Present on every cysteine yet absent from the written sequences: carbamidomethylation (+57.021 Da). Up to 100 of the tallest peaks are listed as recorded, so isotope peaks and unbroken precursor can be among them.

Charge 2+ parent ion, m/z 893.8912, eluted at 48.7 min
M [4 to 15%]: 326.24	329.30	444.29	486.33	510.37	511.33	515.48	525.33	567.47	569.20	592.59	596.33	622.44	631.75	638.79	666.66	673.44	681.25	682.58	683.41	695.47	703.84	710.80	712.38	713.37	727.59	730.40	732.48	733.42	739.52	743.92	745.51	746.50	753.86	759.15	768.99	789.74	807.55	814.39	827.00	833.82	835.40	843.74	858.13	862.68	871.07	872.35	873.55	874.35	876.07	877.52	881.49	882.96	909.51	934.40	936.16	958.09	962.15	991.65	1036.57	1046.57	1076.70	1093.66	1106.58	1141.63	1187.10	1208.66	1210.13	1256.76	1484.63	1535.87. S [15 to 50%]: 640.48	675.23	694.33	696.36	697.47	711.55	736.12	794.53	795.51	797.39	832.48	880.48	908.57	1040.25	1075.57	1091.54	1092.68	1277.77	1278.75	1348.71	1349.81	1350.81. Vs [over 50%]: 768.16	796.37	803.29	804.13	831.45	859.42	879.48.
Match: FM[Oxidation]DRDDVPVWAGEAY, 95%
Elemental formula: C80H111N19O26S | Theoretical neutral mass: 1785.7668 Da | Precursor mass error: +0.6 ppm | Intensity explained: 30% | Backbone bonds with an ion: 7 of 14 | Source protein: Inosineuridine preferring nucleoside hydrolase family protein (ACA1_101060, L8GG65) | Taxon: Acanthamoeba castellanii | Precursor neutral mass: 1785.768 Da
Peaks accounted for:
510.37 y5
681.25 b5
696.36 y6
697.47 y6 13C
768.16 b13^2
796.37 b6
797.39 b6 13C
803.29 b14^2
877.52 b7-18
991.65 y9
1091.54 b9
1092.68 b9 13C
1106.58 y10
1277.77 b10
1348.71 b11
1349.81 b11 13C

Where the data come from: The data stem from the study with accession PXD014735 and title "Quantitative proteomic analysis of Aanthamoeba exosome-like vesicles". Species sampled: Acanthamoeba castellanii. Conditions of this sample: strain: ATCC 30010; material: extracellular vesicles from culture supernatant; medium: PYG medium (proteose peptone yeast extract glucose); extract: exosome-like vesicle protein, trypsin digest, desalted. Protease used: trypsin. The instrument in this experiment was LTQ Orbitrap; ions were fragmented by CID. The fragment scans are low resolution (about ±0.5 m/z).